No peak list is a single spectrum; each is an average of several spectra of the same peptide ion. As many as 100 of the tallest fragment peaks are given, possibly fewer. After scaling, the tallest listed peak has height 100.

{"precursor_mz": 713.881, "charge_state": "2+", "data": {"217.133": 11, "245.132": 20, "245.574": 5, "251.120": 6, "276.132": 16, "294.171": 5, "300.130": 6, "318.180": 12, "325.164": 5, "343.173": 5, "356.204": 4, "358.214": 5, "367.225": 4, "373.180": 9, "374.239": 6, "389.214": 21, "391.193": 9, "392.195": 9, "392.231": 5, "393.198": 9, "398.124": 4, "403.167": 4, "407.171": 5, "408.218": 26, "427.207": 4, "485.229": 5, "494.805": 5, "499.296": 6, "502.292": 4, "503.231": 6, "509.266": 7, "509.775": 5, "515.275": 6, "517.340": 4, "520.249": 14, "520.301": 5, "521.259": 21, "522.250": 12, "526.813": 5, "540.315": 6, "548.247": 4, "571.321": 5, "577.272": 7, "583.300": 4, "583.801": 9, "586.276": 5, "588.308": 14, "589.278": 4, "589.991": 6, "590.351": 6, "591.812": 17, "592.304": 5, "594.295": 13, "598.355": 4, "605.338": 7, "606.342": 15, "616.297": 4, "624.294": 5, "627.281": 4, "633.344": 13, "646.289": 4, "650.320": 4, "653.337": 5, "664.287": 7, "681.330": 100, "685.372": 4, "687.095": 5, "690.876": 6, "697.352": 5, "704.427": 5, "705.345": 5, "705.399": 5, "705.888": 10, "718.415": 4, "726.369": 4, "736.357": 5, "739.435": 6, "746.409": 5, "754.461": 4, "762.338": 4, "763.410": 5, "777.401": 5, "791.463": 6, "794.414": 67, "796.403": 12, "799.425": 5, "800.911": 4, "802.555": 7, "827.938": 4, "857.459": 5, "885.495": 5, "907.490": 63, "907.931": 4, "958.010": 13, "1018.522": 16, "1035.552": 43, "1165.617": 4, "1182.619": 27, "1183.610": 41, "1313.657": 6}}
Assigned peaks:
681.330 y5
794.414 y6
907.490 y7
1035.552 y8
1182.619 y9
408.218 y3
389.214 internal-FQI
245.132 b2
591.812 y9++
1018.522 y8-NH3
276.132 internal-FQ
520.249 b4
594.295 y4
633.344 b5
217.133 a2
392.195 b3
391.193 y3-NH3
605.338 a5
577.272 y4-NH3
509.266 y8-H2O++
503.231 b4-NH3
1313.657 y10
294.171 y2
509.775 y8-NH3++
407.171 internal-MFQ
746.409 b6
592.304 y9++ iso1
718.415 a6
616.297 b5-NH3
583.300 y9-NH3++
502.292 internal-FQIL
Call: LMFQILSWNFK
Assignment confidence: very strong
Explained intensity: 55% | Order not fixed by the main ion series: F10-K11

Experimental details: Derived from Zea mays. Spectra were acquired by CID fragmentation.